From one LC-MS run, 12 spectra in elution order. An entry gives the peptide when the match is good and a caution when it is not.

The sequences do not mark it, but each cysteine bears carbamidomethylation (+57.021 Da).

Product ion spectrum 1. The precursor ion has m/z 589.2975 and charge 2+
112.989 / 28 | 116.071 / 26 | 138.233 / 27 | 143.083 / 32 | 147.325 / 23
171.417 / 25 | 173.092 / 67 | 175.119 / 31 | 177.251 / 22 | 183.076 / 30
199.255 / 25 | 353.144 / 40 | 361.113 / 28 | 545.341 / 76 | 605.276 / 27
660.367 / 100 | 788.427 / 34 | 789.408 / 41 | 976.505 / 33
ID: EASTQDSGLLR with an M+1 precursor
Estimated confidence: confident, 99%
Other possibilities: none
Matched intensity: 52%; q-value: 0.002; Measured neutral mass: 1176.580 Da (M+1 peak)
Fragment ions: 173.092 -> a2, 175.119 -> y1, 183.076 -> b2-H2O, 545.341 -> y5, 660.367 -> y6, 788.427 -> y7, 976.505 -> y9

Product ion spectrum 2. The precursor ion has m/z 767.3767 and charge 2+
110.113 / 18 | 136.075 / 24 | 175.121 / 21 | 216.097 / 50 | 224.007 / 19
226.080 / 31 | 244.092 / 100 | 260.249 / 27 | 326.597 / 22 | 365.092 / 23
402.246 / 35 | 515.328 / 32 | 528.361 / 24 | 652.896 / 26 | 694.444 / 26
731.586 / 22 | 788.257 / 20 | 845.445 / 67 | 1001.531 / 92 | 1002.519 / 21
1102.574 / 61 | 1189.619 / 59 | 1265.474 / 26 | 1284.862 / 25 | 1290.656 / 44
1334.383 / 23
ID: NETSTGVTNDIGAVR
Estimated confidence: confident, 99%
Other possibilities: none
Mass error: -2.7 ppm; Matched intensity: 63%; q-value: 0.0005; Measured neutral mass: 1532.739 Da
Fragment ions: 175.121 -> y1, 216.097 -> a2, 226.080 -> b2-H2O, 244.092 -> b2, 402.246 -> y4, 515.328 -> y5, 845.445 -> y8, 1001.531 -> y10, 1102.574 -> y11, 1189.619 -> y12, 1290.656 -> y13

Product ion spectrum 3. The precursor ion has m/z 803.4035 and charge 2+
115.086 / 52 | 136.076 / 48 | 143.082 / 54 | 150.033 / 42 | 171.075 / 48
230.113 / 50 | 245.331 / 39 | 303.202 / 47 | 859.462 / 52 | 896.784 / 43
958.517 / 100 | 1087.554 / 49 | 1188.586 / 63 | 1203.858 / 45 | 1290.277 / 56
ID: AASTSTEVENDVVGVK
Estimated confidence: probable, 90%
Other possibilities: none
Mass error: +1.9 ppm; Matched intensity: 51%; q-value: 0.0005; Measured neutral mass: 1604.792 Da
Fragment ions: 115.086 -> a2, 143.082 -> b2, 230.113 -> b3, 303.202 -> y3, 859.462 -> y8, 958.517 -> y9, 1087.554 -> y10

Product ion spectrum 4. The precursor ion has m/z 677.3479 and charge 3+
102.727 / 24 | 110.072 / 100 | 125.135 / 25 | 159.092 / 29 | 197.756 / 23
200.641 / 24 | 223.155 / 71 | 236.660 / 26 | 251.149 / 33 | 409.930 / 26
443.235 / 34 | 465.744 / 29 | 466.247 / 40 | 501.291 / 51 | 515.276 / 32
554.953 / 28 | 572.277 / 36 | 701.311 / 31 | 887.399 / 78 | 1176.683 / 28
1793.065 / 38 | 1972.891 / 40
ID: HIIVTHDGGVIWEEGPNR with an M+1 precursor
Estimated confidence: probable, 90%
Other possibilities: none
Matched intensity: 57%; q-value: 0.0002; Measured neutral mass: 2029.022 Da (M+1 peak)
Fragment ions: 110.072 -> imm(H), 159.092 -> imm(W), 223.155 -> a2, 251.149 -> b2, 443.235 -> y4, 465.744 -> b9(2+), 466.247 -> b9(2+) M+1, 515.276 -> b10(2+), 572.277 -> y5, 887.399 -> y7

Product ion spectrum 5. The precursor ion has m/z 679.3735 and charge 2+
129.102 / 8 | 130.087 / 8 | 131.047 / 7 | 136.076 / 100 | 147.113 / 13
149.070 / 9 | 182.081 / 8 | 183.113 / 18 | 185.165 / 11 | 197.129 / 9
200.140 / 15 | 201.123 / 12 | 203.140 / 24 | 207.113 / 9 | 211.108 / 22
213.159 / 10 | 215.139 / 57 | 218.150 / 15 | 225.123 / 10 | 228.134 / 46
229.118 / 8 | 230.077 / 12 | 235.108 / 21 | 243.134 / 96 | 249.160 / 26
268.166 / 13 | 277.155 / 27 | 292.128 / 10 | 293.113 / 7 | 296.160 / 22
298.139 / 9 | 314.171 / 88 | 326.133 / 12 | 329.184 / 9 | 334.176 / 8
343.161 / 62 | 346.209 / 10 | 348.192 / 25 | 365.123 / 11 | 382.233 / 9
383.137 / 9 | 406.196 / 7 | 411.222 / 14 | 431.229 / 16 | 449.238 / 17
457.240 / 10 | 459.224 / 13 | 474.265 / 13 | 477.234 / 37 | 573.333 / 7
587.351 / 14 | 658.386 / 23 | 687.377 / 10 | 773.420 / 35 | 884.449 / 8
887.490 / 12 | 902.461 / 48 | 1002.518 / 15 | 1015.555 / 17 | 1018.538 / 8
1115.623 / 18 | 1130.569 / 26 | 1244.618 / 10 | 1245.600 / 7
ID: IELDSLNQNLAK
Estimated confidence: confident, 99%
Other possibilities: none
Mass error: +5.6 ppm; Matched intensity: 22%; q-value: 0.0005; Measured neutral mass: 1356.732 Da
Fragment ions: 129.102 -> y1-H2O, 130.087 -> y1-NH3, 147.113 -> y1, 200.140 -> y2-H2O, 201.123 -> y2-NH3, 215.139 -> a2, 218.150 -> y2, 225.123 -> b2-H2O, 243.134 -> b2, 573.333 -> y5, 687.377 -> y6, 887.490 -> y8, 1002.518 -> y9

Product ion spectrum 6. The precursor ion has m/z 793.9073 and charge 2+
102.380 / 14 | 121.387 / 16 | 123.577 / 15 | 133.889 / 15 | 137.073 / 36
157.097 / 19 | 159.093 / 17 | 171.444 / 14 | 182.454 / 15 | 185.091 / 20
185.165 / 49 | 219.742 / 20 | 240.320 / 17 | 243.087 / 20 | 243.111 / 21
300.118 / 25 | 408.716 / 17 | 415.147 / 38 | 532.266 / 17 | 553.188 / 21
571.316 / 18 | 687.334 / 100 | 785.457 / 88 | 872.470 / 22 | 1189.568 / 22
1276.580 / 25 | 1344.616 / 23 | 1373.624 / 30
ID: LVPSDDSSPELSALR with an M+1 precursor
Estimated confidence: probable, 90%
Other possibilities: none
Matched intensity: 54%; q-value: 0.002; Measured neutral mass: 1585.800 Da (M+1 peak)
Fragment ions: 157.097 -> internal-PS-CO, 185.091 -> internal-PS, 185.165 -> a2, 300.118 -> internal-PSD, 415.147 -> internal-PSDD, 687.334 -> y13(2+), 785.457 -> y7, 872.470 -> y8, 1189.568 -> y11, 1276.580 -> y12

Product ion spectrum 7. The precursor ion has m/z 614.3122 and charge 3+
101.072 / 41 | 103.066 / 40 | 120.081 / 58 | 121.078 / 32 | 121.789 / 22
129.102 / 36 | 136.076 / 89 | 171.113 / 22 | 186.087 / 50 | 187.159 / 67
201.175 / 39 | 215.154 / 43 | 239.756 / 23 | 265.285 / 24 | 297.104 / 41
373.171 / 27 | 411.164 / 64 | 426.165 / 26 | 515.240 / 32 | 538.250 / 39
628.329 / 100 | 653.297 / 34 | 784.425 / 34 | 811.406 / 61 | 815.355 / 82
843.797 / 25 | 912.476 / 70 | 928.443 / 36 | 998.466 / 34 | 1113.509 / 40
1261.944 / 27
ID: KAGEEIVGQLYNFEDK with an M+1 precursor
Estimated confidence: probable, 90%
Other possibilities: none
Matched intensity: 54%; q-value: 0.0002; Measured neutral mass: 1839.915 Da (M+1 peak)
Fragment ions: 101.072 -> imm(Q), 120.081 -> b3-H2O(2+), 129.102 -> y1-H2O, 136.076 -> imm(Y), 186.087 -> internal-GQ, 373.171 -> y3-H2O, 515.240 -> b5, 538.250 -> y4, 628.329 -> b6, 784.425 -> b8, 815.355 -> y6, 912.476 -> b9, 928.443 -> y7, 1113.509 -> y9

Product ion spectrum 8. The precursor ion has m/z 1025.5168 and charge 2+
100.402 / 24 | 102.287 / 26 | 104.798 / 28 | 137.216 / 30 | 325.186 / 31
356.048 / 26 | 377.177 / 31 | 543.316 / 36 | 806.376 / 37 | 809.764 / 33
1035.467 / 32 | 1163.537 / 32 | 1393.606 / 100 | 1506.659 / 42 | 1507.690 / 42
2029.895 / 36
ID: IGATSIITEEEVESTWQR with an M+1 precursor
Estimated confidence: possible, 60%
Other possibilities: none
Measured neutral mass: 2049.019 Da (M+1 peak)
Fragment ions: 325.186 -> b4-H2O, 543.316 -> b6, 806.376 -> y6, 1163.537 -> y9, 1393.606 -> y11

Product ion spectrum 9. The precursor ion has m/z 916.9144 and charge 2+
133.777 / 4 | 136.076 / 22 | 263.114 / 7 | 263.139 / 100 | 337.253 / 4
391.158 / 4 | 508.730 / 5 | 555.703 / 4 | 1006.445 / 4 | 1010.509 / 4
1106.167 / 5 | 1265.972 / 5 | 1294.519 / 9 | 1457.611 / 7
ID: AAEKGETVDDYDYLPF
Estimated confidence: probable, 85%
Other possibilities: none
Mass error: -0.5 ppm; Matched intensity: 78%; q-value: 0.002; Measured neutral mass: 1831.814 Da
Fragment ions: 136.076 -> imm(Y), 263.139 -> y2, 508.730 -> b10(2+), 1294.519 -> b12, 1457.611 -> b13

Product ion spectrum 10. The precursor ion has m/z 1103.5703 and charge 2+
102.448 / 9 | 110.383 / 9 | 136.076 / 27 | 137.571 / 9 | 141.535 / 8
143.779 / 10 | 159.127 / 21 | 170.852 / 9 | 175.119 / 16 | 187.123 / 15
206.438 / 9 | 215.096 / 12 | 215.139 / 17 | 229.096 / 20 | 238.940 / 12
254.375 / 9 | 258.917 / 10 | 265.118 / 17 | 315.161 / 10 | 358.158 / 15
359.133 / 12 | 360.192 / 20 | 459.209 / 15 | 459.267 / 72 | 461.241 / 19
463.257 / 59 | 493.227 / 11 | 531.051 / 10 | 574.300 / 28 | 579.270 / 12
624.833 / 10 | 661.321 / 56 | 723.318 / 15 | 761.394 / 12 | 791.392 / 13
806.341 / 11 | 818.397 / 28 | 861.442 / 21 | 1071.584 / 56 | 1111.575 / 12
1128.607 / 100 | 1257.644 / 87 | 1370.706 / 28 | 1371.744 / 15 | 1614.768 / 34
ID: LTYTLDEIEGPLTVSN(+0.98)GNLR
Estimated confidence: confident, 99%
Other possibilities: none
Mass error: +4.3 ppm; Matched intensity: 67%; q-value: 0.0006; Measured neutral mass: 2205.126 Da
Fragment ions: 136.076 -> imm(Y), 175.119 -> y1, 215.139 -> b2, 265.118 -> internal-TY, 358.158 -> internal-LDE, 360.192 -> b3-H2O, 459.209 -> internal-TLDE, 459.267 -> y4, 461.241 -> b4-H2O, 493.227 -> internal-YTLD, 574.300 -> y5, 661.321 -> y6, 818.397 -> b7-H2O, 861.442 -> y8, 1071.584 -> y10, 1111.575 -> y11-NH3, 1128.607 -> y11, 1257.644 -> y12, 1370.706 -> y13, 1614.768 -> y15

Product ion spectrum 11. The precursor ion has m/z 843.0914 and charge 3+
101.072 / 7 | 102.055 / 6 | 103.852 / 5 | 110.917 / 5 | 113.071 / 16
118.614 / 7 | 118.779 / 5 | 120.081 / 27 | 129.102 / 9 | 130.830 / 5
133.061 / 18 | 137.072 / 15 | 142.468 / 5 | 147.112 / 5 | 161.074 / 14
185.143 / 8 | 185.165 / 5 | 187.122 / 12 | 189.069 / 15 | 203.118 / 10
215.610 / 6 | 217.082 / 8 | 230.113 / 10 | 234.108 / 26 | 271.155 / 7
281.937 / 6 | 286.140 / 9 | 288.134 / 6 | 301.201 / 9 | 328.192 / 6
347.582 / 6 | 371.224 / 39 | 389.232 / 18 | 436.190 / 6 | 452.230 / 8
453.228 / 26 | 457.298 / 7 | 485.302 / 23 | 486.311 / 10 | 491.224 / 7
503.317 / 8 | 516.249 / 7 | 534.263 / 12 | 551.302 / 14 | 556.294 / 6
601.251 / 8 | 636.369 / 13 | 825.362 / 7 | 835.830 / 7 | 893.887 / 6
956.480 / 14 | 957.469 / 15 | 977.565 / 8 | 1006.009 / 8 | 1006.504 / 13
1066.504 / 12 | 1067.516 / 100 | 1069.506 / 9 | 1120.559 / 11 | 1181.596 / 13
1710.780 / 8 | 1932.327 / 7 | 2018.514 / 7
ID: GMVDLVTETDKACEDLIFTQLK with an M+1 precursor
Estimated confidence: probable, 90%
Other possibilities: none
Matched intensity: 25%; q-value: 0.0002; Measured neutral mass: 2526.252 Da (M+1 peak)
Fragment ions: 101.072 -> imm(Q), 102.055 -> imm(E), 120.081 -> imm(F), 129.102 -> y1-H2O, 147.112 -> y1, 161.074 -> a2, 189.069 -> b2, 288.134 -> b3, 371.224 -> y3-NH3, 516.249 -> b5, 636.369 -> y5, 956.480 -> y16(2+), 977.565 -> y8, 1006.009 -> y17(2+), 1006.504 -> y17(2+) M+1

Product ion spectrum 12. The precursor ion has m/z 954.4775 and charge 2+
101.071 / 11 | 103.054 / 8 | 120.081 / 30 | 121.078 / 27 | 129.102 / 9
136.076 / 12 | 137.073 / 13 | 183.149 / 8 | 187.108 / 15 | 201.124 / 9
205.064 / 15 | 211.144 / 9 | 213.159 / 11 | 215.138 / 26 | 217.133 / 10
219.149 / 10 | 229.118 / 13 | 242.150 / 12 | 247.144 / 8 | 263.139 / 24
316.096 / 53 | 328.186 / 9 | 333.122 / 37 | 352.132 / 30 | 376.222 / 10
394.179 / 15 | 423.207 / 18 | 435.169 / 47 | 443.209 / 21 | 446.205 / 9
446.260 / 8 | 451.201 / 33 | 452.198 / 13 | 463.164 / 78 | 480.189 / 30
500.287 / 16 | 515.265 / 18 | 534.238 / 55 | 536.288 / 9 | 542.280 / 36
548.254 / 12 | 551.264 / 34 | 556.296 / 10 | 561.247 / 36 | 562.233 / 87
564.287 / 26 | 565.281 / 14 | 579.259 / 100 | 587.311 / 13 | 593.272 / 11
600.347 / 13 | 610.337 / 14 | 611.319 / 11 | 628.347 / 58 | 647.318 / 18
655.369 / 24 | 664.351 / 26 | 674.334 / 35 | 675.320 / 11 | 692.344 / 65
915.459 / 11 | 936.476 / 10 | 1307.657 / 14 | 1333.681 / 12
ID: LDMDVFQELEQIAIDK with an M+1 precursor
Estimated confidence: possible, 40%
Other possibilities: none
Measured neutral mass: 1906.940 Da (M+1 peak)
Fragment ions: 101.071 -> imm(Q), 120.081 -> imm(F), 129.102 -> y1-H2O, 201.124 -> a2, 229.118 -> b2, 446.260 -> y4, 1333.681 -> y11

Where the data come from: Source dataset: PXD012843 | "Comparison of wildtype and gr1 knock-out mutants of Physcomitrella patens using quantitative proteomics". Organism: Physcomitrium patens. Conditions of this sample: material: protonema; treatment: low light; mixed genotypes: wild type background (plastid roGFP2 sensor line) and gr1 knockout. Protein cleavage by trypsin. Mass spectrometer Q Exactive, fragmentation HCD.